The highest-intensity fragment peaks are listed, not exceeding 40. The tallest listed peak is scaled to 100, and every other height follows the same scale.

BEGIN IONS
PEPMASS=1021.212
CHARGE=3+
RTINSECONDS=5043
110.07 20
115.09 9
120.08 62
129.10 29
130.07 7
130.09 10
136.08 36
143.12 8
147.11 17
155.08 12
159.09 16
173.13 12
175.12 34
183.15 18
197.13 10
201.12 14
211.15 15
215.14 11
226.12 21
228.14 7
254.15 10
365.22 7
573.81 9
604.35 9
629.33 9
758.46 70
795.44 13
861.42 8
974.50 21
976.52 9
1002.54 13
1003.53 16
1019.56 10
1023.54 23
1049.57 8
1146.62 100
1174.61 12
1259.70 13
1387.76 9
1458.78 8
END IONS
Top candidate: EDVRDVFISLTAGSLAQLPSGSTIGTASLR
Probability: 90%
PTMs: none
Monoisotopic mass: 3060.6091 Da
Explained intensity: 51%
Bond coverage: 10 of 29
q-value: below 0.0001
Measured neutral mass: 3060.614 Da
Fragment assignments: Imm-F 120.08; int IS-28 173.13; y(1) 175.12; int LP-28 183.15; int LT-18 197.13; int IS 201.12; int LP 211.15; int LT 215.14; y(12)^2 573.81; y(6) 604.35; b(11)-18^2 629.33; b(7) 861.42; b(8) 974.50; y(11) 1049.57; y(12) 1146.62; b(10) 1174.61; y(13) 1259.70; y(14) 1387.76; y(15) 1458.78

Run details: The proteins underwent trypsin digestion. Fragmentation technique: HCD.